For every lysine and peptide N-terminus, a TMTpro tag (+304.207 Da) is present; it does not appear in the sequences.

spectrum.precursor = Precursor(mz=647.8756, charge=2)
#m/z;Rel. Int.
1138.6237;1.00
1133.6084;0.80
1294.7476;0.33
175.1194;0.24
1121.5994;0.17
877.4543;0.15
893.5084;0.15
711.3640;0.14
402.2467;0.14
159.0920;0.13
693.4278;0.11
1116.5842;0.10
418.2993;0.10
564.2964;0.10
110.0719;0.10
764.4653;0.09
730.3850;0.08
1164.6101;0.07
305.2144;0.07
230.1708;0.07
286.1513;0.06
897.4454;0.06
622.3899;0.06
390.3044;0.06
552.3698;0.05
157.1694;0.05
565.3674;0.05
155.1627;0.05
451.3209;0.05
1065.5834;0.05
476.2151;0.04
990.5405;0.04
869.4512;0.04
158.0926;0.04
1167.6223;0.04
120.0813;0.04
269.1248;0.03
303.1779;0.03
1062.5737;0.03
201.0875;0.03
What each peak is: 120.08 is immonium F | 158.09 is y1-17 | 175.12 is y1 | 286.15 is y2-17 | 303.18 is y2 | 305.21 is whole tag | 390.30 is a1 | 402.25 is y3 | 418.30 is b1 | 565.37 is b2 | 622.39 is b3 | 693.43 is b4 | 730.39 is y7 | 764.47 is b5 | 877.45 is y8 | 893.51 is b6 | 1294.75 is prec
Call: LFGAAEVQR
Estimated confidence: 0.99
Modifications: only the fixed ones | Molecular formula: C52[13C]7H96N14[15N]2O16 | Matched intensity: 36% | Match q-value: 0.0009 | Organism: Homo sapiens | Order not shown by the fragments: none

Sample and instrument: Sample: Homo sapiens. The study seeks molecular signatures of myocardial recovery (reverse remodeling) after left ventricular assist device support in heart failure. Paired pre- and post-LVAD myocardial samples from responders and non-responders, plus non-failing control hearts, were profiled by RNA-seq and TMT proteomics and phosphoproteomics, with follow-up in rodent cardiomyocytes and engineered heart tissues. Protein digestion was performed with trypsin. Spectra were acquired on Q Exactive HF-X. The software merged each recognised isotope cluster into one peak at charge 1.